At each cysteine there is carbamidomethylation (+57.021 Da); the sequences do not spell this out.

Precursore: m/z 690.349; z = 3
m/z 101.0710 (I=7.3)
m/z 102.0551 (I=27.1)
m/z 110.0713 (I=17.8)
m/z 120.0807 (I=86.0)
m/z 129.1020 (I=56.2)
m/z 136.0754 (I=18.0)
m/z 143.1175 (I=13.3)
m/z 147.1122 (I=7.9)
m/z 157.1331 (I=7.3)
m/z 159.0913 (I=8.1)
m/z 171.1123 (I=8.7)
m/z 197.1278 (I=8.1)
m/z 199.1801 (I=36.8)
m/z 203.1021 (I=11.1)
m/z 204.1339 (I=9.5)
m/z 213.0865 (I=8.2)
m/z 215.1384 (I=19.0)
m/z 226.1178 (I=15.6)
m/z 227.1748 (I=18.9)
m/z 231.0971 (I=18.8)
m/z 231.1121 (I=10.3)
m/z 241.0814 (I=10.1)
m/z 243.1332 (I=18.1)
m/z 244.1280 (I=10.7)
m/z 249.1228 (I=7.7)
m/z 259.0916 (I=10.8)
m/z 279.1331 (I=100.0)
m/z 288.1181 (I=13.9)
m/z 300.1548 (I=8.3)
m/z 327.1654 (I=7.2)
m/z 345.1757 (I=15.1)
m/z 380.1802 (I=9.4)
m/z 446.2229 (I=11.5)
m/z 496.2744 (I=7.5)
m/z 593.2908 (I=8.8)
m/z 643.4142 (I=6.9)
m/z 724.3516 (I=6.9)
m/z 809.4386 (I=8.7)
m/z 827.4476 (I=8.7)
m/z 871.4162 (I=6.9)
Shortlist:
1) LLTEGIEALEEFTDKTPY (fairly confident)
Modifications: none
Calculated monoisotopic mass: 2068.0252 Da
Intensity explained: 79%
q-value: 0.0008
Protein: BMA-CNX-1, isoform a (bma-cnx-1, A0A0H5SQ26)
Position in protein: 172-189
Taxon: Brugia malayi
Neutral mass: 2068.025 Da
Order taken from the database: T3-A8, L9-E11, T13-K15, P17-Y18
Annotated peaks:
- 279.1331: y2
- 120.0807: imm(F)
- 199.1801: a2
- 102.0551: imm(E)
- 215.1384: LT internal
- 227.1748: b2
- 231.0971: TE internal
- 243.1332: IE internal
- 136.0754: imm(Y)
- 345.1757: TDK internal
- 288.1181: TEG internal
- 143.1175: GI-CO internal
- 446.2229: TDKT internal
- 203.1021: TE-CO internal
- 259.0916: EE internal
- 244.1280: DK internal
- 231.1121: FT-H2O internal
- 241.0814: EE-H2O internal
- 380.1802: y3
- 171.1123: GI internal
- 809.4386: b8-H2O
- 827.4476: b8
- 300.1548: EGI internal
- 213.0865: TE-H2O internal
- 197.1278: LT-H2O internal
- 249.1228: FT internal
- 496.2744: b5-H2O
- 327.1654: TDK-H2O internal
- 724.3516: y6
- 871.4162: y7

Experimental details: The sample was prepared from Brugia malayi. Sample details: material: microfilariae; time: microfilariae; treatment: PNGase F deglycosylation in 18O water; extract: total tryptic peptides (no enrichment). Protease: trypsin. For these measurements the instrument was Q Exactive and fragmentation was done by HCD.